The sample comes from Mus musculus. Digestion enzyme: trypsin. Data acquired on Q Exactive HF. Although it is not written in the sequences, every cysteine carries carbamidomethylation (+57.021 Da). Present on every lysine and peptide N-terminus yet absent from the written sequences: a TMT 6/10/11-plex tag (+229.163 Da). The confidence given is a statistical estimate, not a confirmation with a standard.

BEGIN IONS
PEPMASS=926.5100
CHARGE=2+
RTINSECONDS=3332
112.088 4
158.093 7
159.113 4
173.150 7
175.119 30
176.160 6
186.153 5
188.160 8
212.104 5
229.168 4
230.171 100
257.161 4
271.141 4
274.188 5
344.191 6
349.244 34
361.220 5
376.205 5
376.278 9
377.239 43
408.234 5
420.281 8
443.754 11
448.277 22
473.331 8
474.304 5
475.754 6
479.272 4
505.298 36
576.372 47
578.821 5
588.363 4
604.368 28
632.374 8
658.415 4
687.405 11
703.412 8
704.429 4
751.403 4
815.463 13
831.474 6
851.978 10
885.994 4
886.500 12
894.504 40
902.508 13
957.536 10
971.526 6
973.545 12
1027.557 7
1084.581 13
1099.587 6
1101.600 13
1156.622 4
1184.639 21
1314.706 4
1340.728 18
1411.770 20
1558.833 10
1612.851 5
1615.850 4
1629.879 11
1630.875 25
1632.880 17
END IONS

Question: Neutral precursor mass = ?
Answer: Applying (m/z − 1.00728) × 2 yields 1851.005 Da.

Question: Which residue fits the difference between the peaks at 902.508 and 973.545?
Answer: The gap is 71.037, which matches alanine (A), residue mass 71.037.

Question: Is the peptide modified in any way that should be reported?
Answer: Yes (oxidation on M5).

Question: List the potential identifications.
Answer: FAGVM(+15.99)QAAQAASISVR (probable, 90%)

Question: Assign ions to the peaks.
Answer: 112.088 -> Imm-R-NH3, 158.093 -> y1-NH3, 175.119 -> y1, 230.171 -> whole tag, 257.161 -> y2-NH3, 271.141 -> QAA internal, 274.188 -> y2, 344.191 -> y3-NH3, 349.244 -> a1, 361.220 -> y3, 377.239 -> b1, 420.281 -> a2, 448.277 -> b2, 474.304 -> y4, 505.298 -> b3, 576.372 -> a4, 604.368 -> b4, 632.374 -> y6, 687.405 -> b5-CH4SO, 703.412 -> y7, 751.403 -> b5, 815.463 -> b6-CH4SO, 831.474 -> y8, 886.500 -> b7-CH4SO, 894.504 -> parent-CH4SO(2+), 902.508 -> y9, 957.536 -> b8-CH4SO, 973.545 -> y10, 1084.581 -> y11-NH3, 1101.600 -> y11, 1184.639 -> y12-CH4SO, 1314.706 -> b12-CH4SO, 1340.728 -> y14-CH4SO, 1411.770 -> y15-CH4SO

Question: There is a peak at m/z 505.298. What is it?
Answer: m/z 505.298 = b3; the first 3 residues (FAG), charge 1+.

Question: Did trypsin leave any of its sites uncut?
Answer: None were missed.

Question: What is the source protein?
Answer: Hydroxymethylglutaryl-CoA lyase, mitochondrial (Hmgcl, P38060), residues 150 to 165.

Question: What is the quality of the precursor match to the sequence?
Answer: theoretical_mz=926.5011; error=+9.7 ppm.